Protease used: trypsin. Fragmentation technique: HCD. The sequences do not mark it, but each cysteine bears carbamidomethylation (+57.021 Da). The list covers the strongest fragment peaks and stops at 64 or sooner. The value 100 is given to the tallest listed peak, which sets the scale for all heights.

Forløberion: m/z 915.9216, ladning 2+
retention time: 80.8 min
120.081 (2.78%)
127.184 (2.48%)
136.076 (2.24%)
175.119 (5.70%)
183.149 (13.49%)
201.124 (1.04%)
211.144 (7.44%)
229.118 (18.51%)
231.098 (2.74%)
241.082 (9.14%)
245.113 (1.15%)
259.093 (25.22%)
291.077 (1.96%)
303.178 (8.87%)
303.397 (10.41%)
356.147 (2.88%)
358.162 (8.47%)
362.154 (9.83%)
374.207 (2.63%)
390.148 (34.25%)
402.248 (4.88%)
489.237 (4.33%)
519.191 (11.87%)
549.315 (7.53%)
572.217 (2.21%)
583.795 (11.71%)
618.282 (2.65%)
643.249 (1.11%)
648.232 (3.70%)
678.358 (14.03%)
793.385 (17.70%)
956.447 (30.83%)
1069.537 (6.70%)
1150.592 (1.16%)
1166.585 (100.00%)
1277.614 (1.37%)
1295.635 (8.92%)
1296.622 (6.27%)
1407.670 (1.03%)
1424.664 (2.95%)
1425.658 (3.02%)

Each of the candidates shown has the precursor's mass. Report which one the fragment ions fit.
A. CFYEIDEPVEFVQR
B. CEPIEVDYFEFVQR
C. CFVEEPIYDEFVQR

Answer: C, CFVEEPIYDEFVQR. The b and y ions that match come to 5 for A, 5 for B and 12 for C.

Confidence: firm
Labelled peaks: 175.119 -> y1; 303.178 -> y2; 402.248 -> y3; 549.315 -> y4; 678.358 -> y5; 793.385 -> y6; 956.447 -> y7; 1069.537 -> y8; 1166.585 -> y9; 583.795 -> y9^2+; 1295.635 -> y10; 1424.664 -> y11; 1277.614 -> y10-H2O; 183.149 -> internal PI-CO; 201.124 -> internal VE-CO; 211.144 -> internal PI; 229.118 -> internal VE; 231.098 -> internal EE-CO; 241.082 -> internal EE-H2O; 259.093 -> internal EE; 356.147 -> internal EEP; 358.162 -> internal VEE; 374.207 -> internal PIY; 489.237 -> internal PIYD; 618.282 -> internal PIYDE; 120.081 -> F immonium; 136.076 -> Y immonium; 1425.658 -> y11 isotope